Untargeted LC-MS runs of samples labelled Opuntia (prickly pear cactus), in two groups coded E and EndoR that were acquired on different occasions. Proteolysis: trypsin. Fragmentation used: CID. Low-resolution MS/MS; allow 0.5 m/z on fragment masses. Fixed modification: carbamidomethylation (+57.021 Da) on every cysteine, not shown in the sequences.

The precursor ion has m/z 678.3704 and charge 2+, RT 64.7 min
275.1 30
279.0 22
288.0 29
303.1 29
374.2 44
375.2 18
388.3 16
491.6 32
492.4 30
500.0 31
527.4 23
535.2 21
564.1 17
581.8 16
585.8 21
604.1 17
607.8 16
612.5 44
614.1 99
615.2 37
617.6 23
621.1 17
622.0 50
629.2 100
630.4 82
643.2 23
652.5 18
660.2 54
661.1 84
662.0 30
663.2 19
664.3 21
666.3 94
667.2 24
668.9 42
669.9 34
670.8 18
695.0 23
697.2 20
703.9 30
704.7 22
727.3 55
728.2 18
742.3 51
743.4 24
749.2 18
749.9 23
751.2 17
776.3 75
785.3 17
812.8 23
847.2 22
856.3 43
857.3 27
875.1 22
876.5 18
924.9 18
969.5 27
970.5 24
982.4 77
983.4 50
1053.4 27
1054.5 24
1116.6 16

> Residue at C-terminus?
Arginine, symbol R.

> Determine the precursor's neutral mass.
1354.726 Da. Working: subtract the proton mass 1.00728 from the m/z, then multiply by 2.

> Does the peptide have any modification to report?
No.

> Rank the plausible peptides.
* MGVVLELPDGGLR [0.99]

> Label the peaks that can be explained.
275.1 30 ?
279.0 22 ?
288.0 29 b3 or y2
303.1 29 ?
374.2 44 ?
375.2 18 ?
388.3 16 ?
491.6 32 ?
492.4 30 ?
500.0 31 b5
527.4 23 ?
535.2 21 ?
564.1 17 ?
581.8 16 ?
585.8 21 ?
604.1 17 ?
607.8 16 ?
612.5 44 ?
614.1 99 y6
615.2 37 y6 iso1
617.6 23 ?
621.1 17 ?
622.0 50 ?
629.2 100 b6
630.4 82 ?
643.2 23 ?
652.5 18 ?
660.2 54 ?
661.1 84 ?
662.0 30 ?
663.2 19 ?
664.3 21 ?
666.3 94 ?
667.2 24 ?
668.9 42 precursor-H2O²⁺
669.9 34 ?
670.8 18 ?
695.0 23 ?
697.2 20 ?
703.9 30 ?
704.7 22 ?
727.3 55 y7
728.2 18 y7 iso1
742.3 51 b7
743.4 24 b7 iso1
749.2 18 ?
749.9 23 ?
751.2 17 ?
776.3 75 ?
785.3 17 ?
812.8 23 ?
847.2 22 ?
856.3 43 y8
857.3 27 y8 iso1
875.1 22 ?
876.5 18 ?
924.9 18 ?
969.5 27 y9
970.5 24 ?
982.4 77 ?
983.4 50 ?
1053.4 27 ?
1054.5 24 ?
1116.6 16 ?

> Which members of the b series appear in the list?
b5, b6 and b7.

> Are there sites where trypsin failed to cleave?
Zero missed sites.

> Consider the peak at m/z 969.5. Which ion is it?
m/z 969.5: y9, the last 9 residues (LELPDGGLR), charge 1+.